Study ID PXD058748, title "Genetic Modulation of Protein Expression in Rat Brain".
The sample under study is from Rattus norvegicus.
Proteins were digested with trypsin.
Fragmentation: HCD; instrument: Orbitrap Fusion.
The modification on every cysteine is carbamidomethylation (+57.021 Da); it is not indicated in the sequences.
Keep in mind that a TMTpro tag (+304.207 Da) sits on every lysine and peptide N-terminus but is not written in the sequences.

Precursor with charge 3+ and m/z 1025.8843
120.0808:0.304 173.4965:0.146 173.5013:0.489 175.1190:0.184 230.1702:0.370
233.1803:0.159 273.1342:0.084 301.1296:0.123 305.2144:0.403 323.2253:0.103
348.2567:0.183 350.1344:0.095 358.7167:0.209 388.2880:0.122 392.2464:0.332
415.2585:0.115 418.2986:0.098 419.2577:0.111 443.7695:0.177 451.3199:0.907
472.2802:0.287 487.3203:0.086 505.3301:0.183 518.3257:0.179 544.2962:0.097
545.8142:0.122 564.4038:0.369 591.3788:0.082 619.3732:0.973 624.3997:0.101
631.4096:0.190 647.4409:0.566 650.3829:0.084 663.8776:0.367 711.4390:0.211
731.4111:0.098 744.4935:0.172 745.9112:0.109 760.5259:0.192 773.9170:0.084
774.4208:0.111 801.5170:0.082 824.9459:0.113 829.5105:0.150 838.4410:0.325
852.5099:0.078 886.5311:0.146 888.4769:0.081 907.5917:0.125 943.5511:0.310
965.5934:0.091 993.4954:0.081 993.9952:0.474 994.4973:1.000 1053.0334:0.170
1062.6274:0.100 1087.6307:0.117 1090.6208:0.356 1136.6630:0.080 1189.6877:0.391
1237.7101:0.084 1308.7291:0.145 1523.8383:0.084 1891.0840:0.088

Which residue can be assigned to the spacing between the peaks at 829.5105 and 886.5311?
The match is glycine (G): gap 57.0206, residue mass 57.0215.

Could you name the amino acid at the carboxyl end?
The residue is lysine (K).

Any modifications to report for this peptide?
Yes, namely oxidation on M20.

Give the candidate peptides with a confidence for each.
{"SINPLGGFVHYGEVTNDFIM(ox)LK": "high"}

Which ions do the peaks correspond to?
- 120.0808: imm F
- 273.1342: int(HY-28)
- 301.1296: int(HY)
- 305.2144: tag ion
- 350.1344: int(YGE)
- 392.2464: b1
- 451.3199: y1
- 487.3203: b2-18
- 505.3301: b2
- 564.4038: y2
- 591.3788: a3
- 619.3732: b3
- 647.4409: y3-64
- 663.8776: b10(2+)
- 711.4390: y3
- 760.5259: y4-64
- 773.9170: b12(2+)
- 774.4208: b12(2+) iso1
- 801.5170: a5
- 829.5105: b5
- 838.4410: b13(2+)
- 886.5311: b6
- 907.5917: y5-64
- 943.5511: b7
- 1053.0334: b17(2+)
- 1062.6274: a8
- 1090.6208: b8
- 1136.6630: y7-64
- 1189.6877: b9
- 1237.7101: y8-64
- 1308.7291: b10-18

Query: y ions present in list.
y1, y2 and y3.

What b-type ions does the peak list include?
b1, b2, b3, b5, b6, b7, b8, b9, b10, b12, b13 and b17.

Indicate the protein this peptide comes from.
Large ribosomal subunit protein uL3 (Rpl3, P21531), residues 313 to 334.